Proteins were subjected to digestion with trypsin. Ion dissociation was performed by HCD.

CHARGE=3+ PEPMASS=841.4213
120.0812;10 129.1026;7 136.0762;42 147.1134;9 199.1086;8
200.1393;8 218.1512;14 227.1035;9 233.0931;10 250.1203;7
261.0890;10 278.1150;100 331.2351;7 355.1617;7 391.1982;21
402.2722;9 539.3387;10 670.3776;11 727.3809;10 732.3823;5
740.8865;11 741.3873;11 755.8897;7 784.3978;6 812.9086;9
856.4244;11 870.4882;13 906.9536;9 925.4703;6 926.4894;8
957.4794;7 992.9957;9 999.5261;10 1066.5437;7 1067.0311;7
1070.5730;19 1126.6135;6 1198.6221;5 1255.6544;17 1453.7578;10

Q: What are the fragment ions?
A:
147.1134: y1+ +K
218.1512: y2+ +A
331.2351: y3+ +I
402.2722: y4+ +A
539.3387: y5+ +H
670.3776: y6+ +M
870.4882: y8+ +SI
999.5261: y9+ +E
1070.5730: y10+ +A
1198.6221: y11+ +Q
1255.6544: y12+ +G
1453.7578: y14+ +PT
727.3809: y14++
755.8897: y15++ +G
784.3978: y16++ +G
812.9086: y17++ +G
856.4244: y18++ +S
906.9536: y19++ +T
957.4794: y20++ +T
992.9957: y21++ +A
1066.5437: y22++ +F
278.1150: b2+ +YN
391.1982: b3+ +I
129.1026: y1-H2O+
200.1393: y2-H2O+
261.0890: b2-NH3+
250.1203: a2+
199.1086: int. PT
120.0812: imm. F
136.0762: imm. Y

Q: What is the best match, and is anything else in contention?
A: YNIFATTSGGGPTGQAESIMHAIAK, 99%

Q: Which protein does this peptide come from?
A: Small ribosomal subunit protein uS9m (MRPS9, P38120), residues 209 to 233.

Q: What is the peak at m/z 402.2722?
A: The m/z 402.2722 peak is y4+, meaning the last 4 residues (AIAK), charge 1+.

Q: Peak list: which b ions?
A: b2 and b3.

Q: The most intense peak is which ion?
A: The peak at m/z 278.1150 comes from b2+, that is, the first 2 residues (YN), charge 1+.